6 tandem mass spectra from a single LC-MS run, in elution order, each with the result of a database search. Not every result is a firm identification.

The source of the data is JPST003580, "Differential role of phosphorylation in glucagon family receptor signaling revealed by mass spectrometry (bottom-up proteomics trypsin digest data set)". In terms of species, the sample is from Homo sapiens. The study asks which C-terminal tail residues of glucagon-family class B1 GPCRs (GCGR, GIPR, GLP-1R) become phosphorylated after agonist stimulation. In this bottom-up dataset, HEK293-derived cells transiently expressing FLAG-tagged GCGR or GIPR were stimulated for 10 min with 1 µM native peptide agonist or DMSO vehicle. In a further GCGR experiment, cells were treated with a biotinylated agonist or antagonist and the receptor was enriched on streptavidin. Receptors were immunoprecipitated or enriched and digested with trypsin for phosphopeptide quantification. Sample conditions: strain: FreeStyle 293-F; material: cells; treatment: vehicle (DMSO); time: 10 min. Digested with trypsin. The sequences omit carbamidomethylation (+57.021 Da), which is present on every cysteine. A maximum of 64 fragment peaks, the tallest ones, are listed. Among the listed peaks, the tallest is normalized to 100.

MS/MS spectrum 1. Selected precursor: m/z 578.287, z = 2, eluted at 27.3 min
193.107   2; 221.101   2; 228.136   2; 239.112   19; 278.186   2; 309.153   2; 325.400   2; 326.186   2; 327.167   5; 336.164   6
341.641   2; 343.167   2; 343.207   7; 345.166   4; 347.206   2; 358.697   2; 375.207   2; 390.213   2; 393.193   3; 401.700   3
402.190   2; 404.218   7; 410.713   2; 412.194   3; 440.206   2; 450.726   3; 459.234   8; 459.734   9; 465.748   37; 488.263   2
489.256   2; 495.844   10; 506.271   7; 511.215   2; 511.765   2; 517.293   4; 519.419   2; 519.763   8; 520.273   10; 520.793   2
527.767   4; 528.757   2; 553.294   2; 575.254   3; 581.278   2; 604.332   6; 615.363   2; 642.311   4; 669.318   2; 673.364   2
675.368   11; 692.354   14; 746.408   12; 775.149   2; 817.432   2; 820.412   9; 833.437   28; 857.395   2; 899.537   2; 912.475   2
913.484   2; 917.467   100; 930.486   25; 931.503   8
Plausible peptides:
  THPQWYPAR	0.99
Mods: none | Calculated mass: 1154.5621 Da | Source protein: Very-long-chain enoyl-CoA reductase (TECR, Q9NZ01) | Location: 39-47 | Taxon: Homo sapiens | Residues the ladder does not order: P7-R9
Peak labels:
193.107   2 (unassigned); 221.101   2 (b2-18); 228.136   2 (unassigned); 239.112   19 (b2); 278.186   2 (unassigned); 309.153   2 (unassigned); 325.400   2 (unassigned); 326.186   2 (y3-17); 327.167   5 (unassigned); 336.164   6 (b3)
341.641   2 (unassigned); 343.167   2 (unassigned); 343.207   7 (y3); 345.166   4 (unassigned); 347.206   2 (unassigned); 358.697   2 (unassigned); 375.207   2 (unassigned); 390.213   2 (unassigned); 393.193   3 (unassigned); 401.700   3 (unassigned)
402.190   2 (y6-17^2+); 404.218   7 (unassigned); 410.713   2 (y6^2+); 412.194   3 (unassigned); 440.206   2 (unassigned); 450.726   3 (y7-17^2+); 459.234   8 (y7^2+); 459.734   9 (unassigned); 465.748   37 (unassigned); 488.263   2 (y4-18)
489.256   2 (unassigned); 495.844   10 (unassigned); 506.271   7 (y4); 511.215   2 (unassigned); 511.765   2 (unassigned); 517.293   4 (unassigned); 519.419   2 (unassigned); 519.763   8 (unassigned); 520.273   10 (unassigned); 520.793   2 (unassigned)
527.767   4 (y8^2+); 528.757   2 (unassigned); 553.294   2 (unassigned); 575.254   3 (unassigned); 581.278   2 (unassigned); 604.332   6 (unassigned); 615.363   2 (unassigned); 642.311   4 (unassigned); 669.318   2 (unassigned); 673.364   2 (unassigned)
675.368   11 (unassigned); 692.354   14 (y5); 746.408   12 (unassigned); 775.149   2 (unassigned); 817.432   2 (unassigned); 820.412   9 (y6); 833.437   28 (unassigned); 857.395   2 (unassigned); 899.537   2 (unassigned); 912.475   2 (unassigned)
913.484   2 (unassigned); 917.467   100 (y7); 930.486   25 (unassigned); 931.503   8 (unassigned)

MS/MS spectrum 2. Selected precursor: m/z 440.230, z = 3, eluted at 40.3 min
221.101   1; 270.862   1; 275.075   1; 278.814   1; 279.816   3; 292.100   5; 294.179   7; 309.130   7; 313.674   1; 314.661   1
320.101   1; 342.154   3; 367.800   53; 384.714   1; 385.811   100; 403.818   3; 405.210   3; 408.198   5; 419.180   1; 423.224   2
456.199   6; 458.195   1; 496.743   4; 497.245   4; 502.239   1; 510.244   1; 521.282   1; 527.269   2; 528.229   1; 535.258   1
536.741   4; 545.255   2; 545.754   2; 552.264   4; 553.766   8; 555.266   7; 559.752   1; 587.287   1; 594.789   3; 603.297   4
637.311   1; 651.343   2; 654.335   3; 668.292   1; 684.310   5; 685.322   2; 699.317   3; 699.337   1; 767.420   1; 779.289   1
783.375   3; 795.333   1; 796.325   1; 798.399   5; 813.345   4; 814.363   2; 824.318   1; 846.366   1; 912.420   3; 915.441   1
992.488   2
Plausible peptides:
  IEVGNLDGSMRK	0.60
  none of these	0.40
Peak labels:
221.101   1 (unassigned); 270.862   1 (unassigned); 275.075   1 (unassigned); 278.814   1 (unassigned); 279.816   3 (unassigned); 292.100   5 (unassigned); 294.179   7 (unassigned); 309.130   7 (unassigned); 313.674   1 (unassigned); 314.661   1 (unassigned)
320.101   1 (unassigned); 342.154   3 (unassigned); 367.800   53 (unassigned); 384.714   1 (unassigned); 385.811   100 (unassigned); 403.818   3 (unassigned); 405.210   3 (unassigned); 408.198   5 (unassigned); 419.180   1 (unassigned); 423.224   2 (unassigned)
456.199   6 (unassigned); 458.195   1 (unassigned); 496.743   4 (unassigned); 497.245   4 (unassigned); 502.239   1 (unassigned); 510.244   1 (unassigned); 521.282   1 (y4); 527.269   2 (unassigned); 528.229   1 (unassigned); 535.258   1 (unassigned)
536.741   4 (unassigned); 545.255   2 (unassigned); 545.754   2 (unassigned); 552.264   4 (unassigned); 553.766   8 (unassigned); 555.266   7 (unassigned); 559.752   1 (unassigned); 587.287   1 (unassigned); 594.789   3 (y11-17^2+); 603.297   4 (y11^2+)
637.311   1 (unassigned); 651.343   2 (unassigned); 654.335   3 (unassigned); 668.292   1 (unassigned); 684.310   5 (unassigned); 685.322   2 (unassigned); 699.317   3 (unassigned); 699.337   1 (unassigned); 767.420   1 (unassigned); 779.289   1 (unassigned)
783.375   3 (unassigned); 795.333   1 (unassigned); 796.325   1 (unassigned); 798.399   5 (b8); 813.345   4 (unassigned); 814.363   2 (unassigned); 824.318   1 (unassigned); 846.366   1 (unassigned); 912.420   3 (unassigned); 915.441   1 (unassigned)
992.488   2 (unassigned)

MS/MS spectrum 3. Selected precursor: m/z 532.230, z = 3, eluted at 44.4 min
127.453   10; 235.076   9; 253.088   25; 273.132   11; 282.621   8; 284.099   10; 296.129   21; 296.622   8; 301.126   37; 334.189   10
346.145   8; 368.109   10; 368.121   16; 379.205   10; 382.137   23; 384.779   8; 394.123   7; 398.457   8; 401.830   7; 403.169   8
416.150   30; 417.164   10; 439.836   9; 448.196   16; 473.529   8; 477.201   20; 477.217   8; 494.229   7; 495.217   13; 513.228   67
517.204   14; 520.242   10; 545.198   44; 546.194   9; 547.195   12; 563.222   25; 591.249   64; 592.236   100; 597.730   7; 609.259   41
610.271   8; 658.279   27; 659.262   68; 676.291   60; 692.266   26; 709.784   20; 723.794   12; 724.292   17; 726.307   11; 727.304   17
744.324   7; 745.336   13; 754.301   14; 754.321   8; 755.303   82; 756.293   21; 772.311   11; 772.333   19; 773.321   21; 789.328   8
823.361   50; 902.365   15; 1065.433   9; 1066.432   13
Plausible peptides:
  QLHDDYFYHDEL	0.99
Mods: none | Calculated mass: 1593.6736 Da | Source protein: Reticulocalbin-2 (RCN2, Q14257) | Location: 306-317 | Taxon: Homo sapiens | Residues the ladder does not order: Q1-H3, D10-L12
Peak labels:
127.453   10 (unassigned); 235.076   9 (unassigned); 253.088   25 (unassigned); 273.132   11 (int(YH-28)); 282.621   8 (unassigned); 284.099   10 (unassigned); 296.129   21 (b5-18^2+); 296.622   8 (b5-17^2+); 301.126   37 (int(YH)); 334.189   10 (unassigned)
346.145   8 (unassigned); 368.109   10 (unassigned); 368.121   16 (int(HDD)); 379.205   10 (b3); 382.137   23 (int(HDE)); 384.779   8 (unassigned); 394.123   7 (int(DDY)); 398.457   8 (unassigned); 401.830   7 (unassigned); 403.169   8 (unassigned)
416.150   30 (unassigned); 417.164   10 (unassigned); 439.836   9 (unassigned); 448.196   16 (int(FYH)); 473.529   8 (unassigned); 477.201   20 (b4-17); 477.217   8 (unassigned); 494.229   7 (b4); 495.217   13 (y4-18); 513.228   67 (y4)
517.204   14 (unassigned); 520.242   10 (unassigned); 545.198   44 (int(YHDE)); 546.194   9 (unassigned); 547.195   12 (unassigned); 563.222   25 (int(FYHD)); 591.249   64 (b5-18); 592.236   100 (b5-17); 597.730   7 (unassigned); 609.259   41 (b5)
610.271   8 (b9^2+); 658.279   27 (y5-18); 659.262   68 (b10-17^2+); 676.291   60 (y5); 692.266   26 (unassigned); 709.784   20 (unassigned); 723.794   12 (b11-17^2+); 724.292   17 (b11-17^2+ M+1); 726.307   11 (unassigned); 727.304   17 (unassigned)
744.324   7 (a6); 745.336   13 (unassigned); 754.301   14 (unassigned); 754.321   8 (b6-18); 755.303   82 (b6-17); 756.293   21 (unassigned); 772.311   11 (unassigned); 772.333   19 (b6); 773.321   21 (unassigned); 789.328   8 (unassigned)
823.361   50 (y6); 902.365   15 (b7-17); 1065.433   9 (b8-17); 1066.432   13 (unassigned)

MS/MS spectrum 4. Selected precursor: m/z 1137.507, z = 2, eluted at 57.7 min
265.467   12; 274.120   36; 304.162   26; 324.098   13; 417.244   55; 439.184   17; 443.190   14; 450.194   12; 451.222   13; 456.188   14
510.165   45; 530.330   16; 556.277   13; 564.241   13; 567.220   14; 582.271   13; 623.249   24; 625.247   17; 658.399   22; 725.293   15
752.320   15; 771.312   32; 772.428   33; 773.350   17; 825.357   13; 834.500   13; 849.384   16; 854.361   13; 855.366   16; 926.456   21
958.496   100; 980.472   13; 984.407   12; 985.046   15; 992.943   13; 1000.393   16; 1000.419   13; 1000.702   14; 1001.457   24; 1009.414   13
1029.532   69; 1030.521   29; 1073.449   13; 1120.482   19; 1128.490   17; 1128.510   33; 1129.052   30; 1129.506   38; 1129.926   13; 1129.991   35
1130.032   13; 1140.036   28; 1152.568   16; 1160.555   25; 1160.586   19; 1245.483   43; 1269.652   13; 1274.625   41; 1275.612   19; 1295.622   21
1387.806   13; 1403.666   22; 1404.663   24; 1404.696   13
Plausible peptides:
  LCYDAFTENMAGENQLLER	0.99
Mods: only the fixed ones | Calculated mass: 2273.0093 Da | Source protein: DNA-dependent protein kinase catalytic subunit (PRKDC, P78527) | Location: 1918-1936 | Taxon: Homo sapiens | Residues the ladder does not order: L1-C2, Y3-A5, F6-T7, G12-E13, E18-R19
Peak labels:
265.467   12 (unassigned); 274.120   36 (b2); 304.162   26 (y2); 324.098   13 (unassigned); 417.244   55 (y3); 439.184   17 (unassigned); 443.190   14 (unassigned); 450.194   12 (unassigned); 451.222   13 (unassigned); 456.188   14 (unassigned)
510.165   45 (int(CYDA)); 530.330   16 (y4); 556.277   13 (unassigned); 564.241   13 (unassigned); 567.220   14 (unassigned); 582.271   13 (unassigned); 623.249   24 (b5); 625.247   17 (unassigned); 658.399   22 (y5); 725.293   15 (unassigned)
752.320   15 (b6-18); 771.312   32 (unassigned); 772.428   33 (y6); 773.350   17 (unassigned); 825.357   13 (unassigned); 834.500   13 (unassigned); 849.384   16 (unassigned); 854.361   13 (unassigned); 855.366   16 (unassigned); 926.456   21 (unassigned)
958.496   100 (y8); 980.472   13 (unassigned); 984.407   12 (unassigned); 985.046   15 (unassigned); 992.943   13 (unassigned); 1000.393   16 (unassigned); 1000.419   13 (b8); 1000.702   14 (unassigned); 1001.457   24 (unassigned); 1009.414   13 (unassigned)
1029.532   69 (y9); 1030.521   29 (unassigned); 1073.449   13 (unassigned); 1120.482   19 (unassigned); 1128.490   17 (unassigned); 1128.510   33 (precursor-18^2+); 1129.052   30 (unassigned); 1129.506   38 (unassigned); 1129.926   13 (unassigned); 1129.991   35 (unassigned)
1130.032   13 (unassigned); 1140.036   28 (unassigned); 1152.568   16 (unassigned); 1160.555   25 (unassigned); 1160.586   19 (y10); 1245.483   43 (b10); 1269.652   13 (unassigned); 1274.625   41 (y11); 1275.612   19 (unassigned); 1295.622   21 (unassigned)
1387.806   13 (unassigned); 1403.666   22 (y12); 1404.663   24 (y12 M+1); 1404.696   13 (unassigned)

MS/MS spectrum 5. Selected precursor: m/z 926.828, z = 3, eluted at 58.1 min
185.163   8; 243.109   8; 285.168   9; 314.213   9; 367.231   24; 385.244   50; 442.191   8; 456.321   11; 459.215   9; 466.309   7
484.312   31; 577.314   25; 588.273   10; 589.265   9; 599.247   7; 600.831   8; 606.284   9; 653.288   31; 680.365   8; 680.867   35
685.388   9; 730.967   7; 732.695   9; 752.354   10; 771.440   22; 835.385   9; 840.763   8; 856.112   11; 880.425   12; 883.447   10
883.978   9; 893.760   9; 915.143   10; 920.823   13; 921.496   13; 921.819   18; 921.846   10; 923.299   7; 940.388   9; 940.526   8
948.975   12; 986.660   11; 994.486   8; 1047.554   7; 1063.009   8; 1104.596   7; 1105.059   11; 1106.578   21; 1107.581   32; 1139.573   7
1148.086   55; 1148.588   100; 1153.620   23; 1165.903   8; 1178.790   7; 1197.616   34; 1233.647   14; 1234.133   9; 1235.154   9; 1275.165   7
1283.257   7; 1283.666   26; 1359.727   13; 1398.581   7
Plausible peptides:
  LVTAVSNNTIQVHTFPEGVPDGILTR	0.90
Mods: none | Calculated mass: 2777.4712 Da | Source protein: WD repeat and HMG-box DNA-binding protein 1 (WDHD1, O75717) | Location: 67-92 | Taxon: Homo sapiens | Residues the ladder does not order: L1-V2, T3-A4, S6-N7, N8-F15, P16-V19, P20-R26
Peak labels:
185.163   8 (a2); 243.109   8 (unassigned); 285.168   9 (unassigned); 314.213   9 (unassigned); 367.231   24 (b4-18); 385.244   50 (b4); 442.191   8 (unassigned); 456.321   11 (a5); 459.215   9 (unassigned); 466.309   7 (unassigned)
484.312   31 (b5); 577.314   25 (y11^2+); 588.273   10 (unassigned); 589.265   9 (unassigned); 599.247   7 (unassigned); 600.831   8 (unassigned); 606.284   9 (unassigned); 653.288   31 (unassigned); 680.365   8 (b13-18^2+); 680.867   35 (b13-17^2+)
685.388   9 (b7); 730.967   7 (unassigned); 732.695   9 (unassigned); 752.354   10 (unassigned); 771.440   22 (y7); 835.385   9 (unassigned); 840.763   8 (unassigned); 856.112   11 (y24^3+); 880.425   12 (unassigned); 883.447   10 (b9-17)
883.978   9 (unassigned); 893.760   9 (unassigned); 915.143   10 (unassigned); 920.823   13 (precursor-18^3+); 921.496   13 (unassigned); 921.819   18 (unassigned); 921.846   10 (unassigned); 923.299   7 (unassigned); 940.388   9 (unassigned); 940.526   8 (unassigned)
948.975   12 (unassigned); 986.660   11 (unassigned); 994.486   8 (unassigned); 1047.554   7 (y19^2+); 1063.009   8 (unassigned); 1104.596   7 (unassigned); 1105.059   11 (unassigned); 1106.578   21 (unassigned); 1107.581   32 (unassigned); 1139.573   7 (y21-17^2+)
1148.086   55 (y21^2+); 1148.588   100 (y21^2+ M+1); 1153.620   23 (y11); 1165.903   8 (unassigned); 1178.790   7 (unassigned); 1197.616   34 (y22^2+); 1233.647   14 (unassigned); 1234.133   9 (unassigned); 1235.154   9 (unassigned); 1275.165   7 (y24-17^2+)
1283.257   7 (unassigned); 1283.666   26 (y24^2+); 1359.727   13 (b13-18); 1398.581   7 (unassigned)

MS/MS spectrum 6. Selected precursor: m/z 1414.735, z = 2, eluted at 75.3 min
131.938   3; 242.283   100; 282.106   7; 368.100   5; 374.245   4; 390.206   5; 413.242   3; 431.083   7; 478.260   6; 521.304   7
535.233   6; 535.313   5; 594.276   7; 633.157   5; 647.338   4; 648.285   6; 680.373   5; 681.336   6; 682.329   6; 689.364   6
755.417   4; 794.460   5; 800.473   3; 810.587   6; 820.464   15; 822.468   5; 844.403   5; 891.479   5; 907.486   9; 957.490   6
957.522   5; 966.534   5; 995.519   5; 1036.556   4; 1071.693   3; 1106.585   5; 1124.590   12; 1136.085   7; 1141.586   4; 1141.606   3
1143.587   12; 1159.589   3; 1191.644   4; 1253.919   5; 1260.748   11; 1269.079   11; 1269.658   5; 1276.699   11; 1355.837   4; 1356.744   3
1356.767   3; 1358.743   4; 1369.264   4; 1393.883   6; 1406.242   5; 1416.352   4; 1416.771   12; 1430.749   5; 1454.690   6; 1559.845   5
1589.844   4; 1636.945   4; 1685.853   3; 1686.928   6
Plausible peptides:
  LGFEIFLSSFQGFLVSVLYCFINK	0.90
Mods: only the fixed ones | Calculated mass: 2827.4659 Da | Source protein: Gastric inhibitory polypeptide receptor (GIPR, P48546) | Location: 374-397 | Taxon: Homo sapiens | Residues the ladder does not order: L1-E4, I5-L7, S9-F10, G12-V15, S16-V17, I22-K24
Peak labels:
131.938   3 (unassigned); 242.283   100 (unassigned); 282.106   7 (unassigned); 368.100   5 (unassigned); 374.245   4 (y3); 390.206   5 (int(FEI)); 413.242   3 (unassigned); 431.083   7 (unassigned); 478.260   6 (unassigned); 521.304   7 (y4)
535.233   6 (int(CFIN)); 535.313   5 (unassigned); 594.276   7 (unassigned); 633.157   5 (unassigned); 647.338   4 (unassigned); 648.285   6 (unassigned); 680.373   5 (unassigned); 681.336   6 (y5); 682.329   6 (unassigned); 689.364   6 (b6-18)
755.417   4 (unassigned); 794.460   5 (unassigned); 800.473   3 (unassigned); 810.587   6 (unassigned); 820.464   15 (b7); 822.468   5 (unassigned); 844.403   5 (y6); 891.479   5 (unassigned); 907.486   9 (b8); 957.490   6 (y7)
957.522   5 (unassigned); 966.534   5 (unassigned); 995.519   5 (unassigned); 1036.556   4 (unassigned); 1071.693   3 (unassigned); 1106.585   5 (unassigned); 1124.590   12 (unassigned); 1136.085   7 (unassigned); 1141.586   4 (b10); 1141.606   3 (unassigned)
1143.587   12 (y9); 1159.589   3 (unassigned); 1191.644   4 (y20^2+); 1253.919   5 (unassigned); 1260.748   11 (unassigned); 1269.079   11 (unassigned); 1269.658   5 (b11); 1276.699   11 (unassigned); 1355.837   4 (unassigned); 1356.744   3 (unassigned)
1356.767   3 (unassigned); 1358.743   4 (unassigned); 1369.264   4 (unassigned); 1393.883   6 (unassigned); 1406.242   5 (precursor-17^2+); 1416.352   4 (unassigned); 1416.771   12 (unassigned); 1430.749   5 (unassigned); 1454.690   6 (unassigned); 1559.845   5 (y13)
1589.844   4 (unassigned); 1636.945   4 (unassigned); 1685.853   3 (unassigned); 1686.928   6 (unassigned)